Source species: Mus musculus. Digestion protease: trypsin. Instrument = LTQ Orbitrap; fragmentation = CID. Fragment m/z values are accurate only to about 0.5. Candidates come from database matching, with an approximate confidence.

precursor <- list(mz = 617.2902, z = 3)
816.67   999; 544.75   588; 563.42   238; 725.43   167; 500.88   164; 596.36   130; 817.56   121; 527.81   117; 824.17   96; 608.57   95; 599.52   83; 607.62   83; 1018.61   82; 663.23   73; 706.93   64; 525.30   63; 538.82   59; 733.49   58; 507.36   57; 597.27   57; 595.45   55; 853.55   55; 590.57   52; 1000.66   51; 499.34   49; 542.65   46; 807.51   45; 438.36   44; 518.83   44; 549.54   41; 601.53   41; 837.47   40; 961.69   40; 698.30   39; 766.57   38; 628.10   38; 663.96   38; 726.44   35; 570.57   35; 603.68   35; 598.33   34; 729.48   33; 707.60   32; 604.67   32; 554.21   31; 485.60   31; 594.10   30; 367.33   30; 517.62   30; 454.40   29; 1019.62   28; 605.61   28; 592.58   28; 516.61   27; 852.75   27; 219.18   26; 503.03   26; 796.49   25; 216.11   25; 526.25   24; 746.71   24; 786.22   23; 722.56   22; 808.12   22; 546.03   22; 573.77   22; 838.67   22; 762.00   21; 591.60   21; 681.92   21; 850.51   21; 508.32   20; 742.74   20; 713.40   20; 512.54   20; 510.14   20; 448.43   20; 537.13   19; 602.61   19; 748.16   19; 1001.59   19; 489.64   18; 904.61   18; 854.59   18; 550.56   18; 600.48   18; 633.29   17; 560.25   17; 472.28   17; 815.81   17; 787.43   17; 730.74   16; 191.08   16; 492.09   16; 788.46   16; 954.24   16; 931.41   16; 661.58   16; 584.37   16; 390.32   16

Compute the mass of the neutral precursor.
1848.849 Da; that is (m/z − 1.00728) times 3.

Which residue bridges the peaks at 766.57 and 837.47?
The two peaks differ by 70.90; this matches alanine (A), residue mass 71.04.

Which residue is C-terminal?
Lysine, symbol K.

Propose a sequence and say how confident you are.
#1 AFPEHLAAC[+57.0215]GAEASAYGK, 0.99

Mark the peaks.
367.33: y3, 438.36: y4, 525.30: y5, 596.36: y6, 725.43: y7, 796.49: y8, 853.55: y9, 816.67: y16(2+), 544.75: y16(3+), 219.18: b2, 766.57: b7, 837.47: b8, 527.81: b10(2+), 563.42: b11(2+), 824.17: b16(2+), 526.25: y5 M+1, 597.27: y6 M+1, 726.44: y7 M+1, 838.67: b8 M+1, 854.59: y9 M+1

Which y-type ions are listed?
y3, y4, y5, y6, y7, y8, y9 and y16.